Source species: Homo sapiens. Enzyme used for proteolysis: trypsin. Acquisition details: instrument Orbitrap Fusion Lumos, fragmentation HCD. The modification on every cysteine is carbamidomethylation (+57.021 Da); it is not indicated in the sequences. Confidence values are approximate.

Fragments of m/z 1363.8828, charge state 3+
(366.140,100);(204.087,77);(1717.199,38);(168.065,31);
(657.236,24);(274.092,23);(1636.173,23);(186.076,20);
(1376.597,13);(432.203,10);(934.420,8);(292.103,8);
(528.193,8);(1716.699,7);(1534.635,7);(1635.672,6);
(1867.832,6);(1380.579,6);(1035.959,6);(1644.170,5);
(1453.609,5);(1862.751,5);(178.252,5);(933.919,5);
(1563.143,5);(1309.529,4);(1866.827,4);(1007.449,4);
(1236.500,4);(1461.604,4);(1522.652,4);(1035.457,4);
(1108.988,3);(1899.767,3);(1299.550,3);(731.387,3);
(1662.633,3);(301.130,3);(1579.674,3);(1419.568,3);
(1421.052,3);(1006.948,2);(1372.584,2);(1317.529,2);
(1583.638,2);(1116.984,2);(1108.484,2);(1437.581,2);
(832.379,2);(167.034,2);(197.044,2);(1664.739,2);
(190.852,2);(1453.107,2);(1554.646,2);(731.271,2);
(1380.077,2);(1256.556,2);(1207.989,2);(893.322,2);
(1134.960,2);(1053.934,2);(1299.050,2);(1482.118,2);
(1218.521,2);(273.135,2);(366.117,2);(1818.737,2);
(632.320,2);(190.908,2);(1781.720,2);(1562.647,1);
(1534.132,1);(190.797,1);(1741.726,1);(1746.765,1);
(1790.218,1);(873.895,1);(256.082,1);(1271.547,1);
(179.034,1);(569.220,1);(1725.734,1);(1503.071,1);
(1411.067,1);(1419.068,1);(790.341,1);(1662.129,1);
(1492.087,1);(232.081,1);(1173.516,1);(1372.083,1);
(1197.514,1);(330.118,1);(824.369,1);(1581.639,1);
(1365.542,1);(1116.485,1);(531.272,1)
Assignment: HYTN[+2424.8671]SSQDVTVPCR as its M+1 isotope, probability 90%
Modifications: an N-glycan of composition HexNAc5Hex6Fuc1NeuAc1 on N4
Elemental formula: C161H258N28O92S
Monoisotopic mass: 4087.6092 Da
Explained intensity: 61%
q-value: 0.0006
Residues the ladder does not order: H1-Y2, T3-D8, P12-R14
Assigned peaks:
y3 432.203
y4 531.272
y5 632.320
y6 731.387
b2 301.130
a2 273.135
ox HexNAc-2H2O 168.065
ox HexNAc-H2O 186.076
ox HexNAc 204.087
ox NeuAc-H2O 274.092
ox NeuAc 292.103
ox HexHexNAc 366.140
ox Hex2HexNAc 528.193
ox HexHexNAcNeuAc 657.236
Y0^2 832.379
Y1^2 933.919
Y1+Fuc^2 1006.948
Y2^2 1035.457
Y2+Fuc^2 1108.484
Y3^2 1116.485
Y4^2 1197.514
Y1 1866.827
Y1^2 M+1 934.420
Y1+Fuc^2 M+1 1007.449
Y2^2 M+1 1035.959
Y2+Fuc^2 M+1 1108.988
Y3^2 M+1 1116.984
Y1 M+1 1867.832